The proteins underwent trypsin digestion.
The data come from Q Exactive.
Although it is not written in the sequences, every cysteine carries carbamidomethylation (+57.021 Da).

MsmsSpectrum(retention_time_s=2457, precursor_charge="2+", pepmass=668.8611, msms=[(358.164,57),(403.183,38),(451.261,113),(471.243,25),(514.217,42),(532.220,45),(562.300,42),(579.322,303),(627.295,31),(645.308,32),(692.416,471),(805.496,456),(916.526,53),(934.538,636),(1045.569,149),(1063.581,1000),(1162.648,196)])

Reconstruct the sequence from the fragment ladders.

Converting the precursor at m/z 668.8611 (2+) to neutral mass gives 1335.708 Da.

y-ion series, C-terminus onward, starting at 19.018 (water plus a proton):
y(n) 451.261: +432.243 = a gap (residues unknown)
y(n) 579.322: +128.061 = Q
y(n) 692.416: +113.094 = L/I
y(n) 805.496: +113.080 = L/I
y(n) 934.538: +129.042 = E
y(n) 1063.581: +129.043 = E
y(n) 1162.648: +99.067 = V
MH+ exceeds the last y ion by 174.07, corresponding to maybe S + S

b series from the N-terminal end, starting value H+ (1.007):
b(n) 403.183: +402.176 = a gap (residues unknown)
b(n) 532.220: +129.037 = E
b(n) 645.308: +113.088 = L/I

Together the steps give [174.07]VEELLQ[432.243], with each open stretch written as its mass. Any L could be I.

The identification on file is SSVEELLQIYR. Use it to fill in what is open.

Gap 174.07 -> SS (174.064)
Gap 432.243 -> IYR (432.249)
Whole peptide: calculated 1335.703 Da, measured 1335.708.

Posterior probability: 99%
Explained peaks:
int VEE: 358.164
b4: 403.183
y3: 451.261
int VEEL: 471.243
b5-H2O: 514.217
b5: 532.220
y4-NH3: 562.300
y4: 579.322
b6-H2O: 627.295
b6: 645.308
y5: 692.416
y6: 805.496
y7-H2O: 916.526
y7: 934.538
y8-H2O: 1045.569
y8: 1063.581
y9: 1162.648